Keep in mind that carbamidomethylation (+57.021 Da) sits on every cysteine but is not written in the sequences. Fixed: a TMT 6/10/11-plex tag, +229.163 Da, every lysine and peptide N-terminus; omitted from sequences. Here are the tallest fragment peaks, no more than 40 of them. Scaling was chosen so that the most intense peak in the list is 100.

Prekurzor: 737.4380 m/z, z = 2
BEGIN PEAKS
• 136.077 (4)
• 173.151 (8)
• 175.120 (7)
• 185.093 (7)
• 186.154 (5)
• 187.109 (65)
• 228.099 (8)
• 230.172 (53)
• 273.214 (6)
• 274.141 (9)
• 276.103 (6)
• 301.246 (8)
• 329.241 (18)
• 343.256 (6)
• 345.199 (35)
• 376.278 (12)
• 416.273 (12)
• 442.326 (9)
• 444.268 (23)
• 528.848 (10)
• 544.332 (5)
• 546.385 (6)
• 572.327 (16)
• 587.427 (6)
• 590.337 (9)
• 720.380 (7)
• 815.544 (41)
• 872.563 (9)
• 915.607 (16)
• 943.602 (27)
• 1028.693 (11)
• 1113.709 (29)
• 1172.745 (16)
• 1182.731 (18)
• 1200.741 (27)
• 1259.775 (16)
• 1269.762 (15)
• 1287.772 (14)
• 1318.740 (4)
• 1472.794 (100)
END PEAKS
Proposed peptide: KLDGALGSSPA
Probability correct: 0.99
Chemical formula: C59[13C]8H114N14[15N]2O20
Calculated mass: 1472.8604 Da
Mass error: +0.7 ppm
Intensity explained: 53%
Bonds covered: 8 of 10
Source protein: Outer-membrane lipoprotein carrier protein (lolA, Q0KDL8)
Residues: 107-117
Protein's organism: Cupriavidus necator
Neutral mass: 1472.861 Da
Peptide ends: one end was not made by the enzyme
Stretches of unproven order: L2-D3, P10-A11
Assigned peaks:
- 187.109: y2
- 230.172: whole tag
- 274.141: y3
- 528.848: b6^2+
- 587.427: b1
- 815.544: b3
- 872.563: b4
- 915.607: a5
- 943.602: b5
- 1113.709: b7
- 1172.745: a8
- 1182.731: b8-H2O
- 1200.741: b8
- 1259.775: a9
- 1269.762: b9-H2O
- 1287.772: b9

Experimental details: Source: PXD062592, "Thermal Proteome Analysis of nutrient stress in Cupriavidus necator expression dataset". This sample is of Cupriavidus necator H16 origin. Sample conditions: strain: H16; material: cells. The proteins were cleaved with trypsin. Recorded on Q Exactive. These are deconvoluted peaks, so an ion of higher charge, the precursor included, can appear at its 1+ m/z.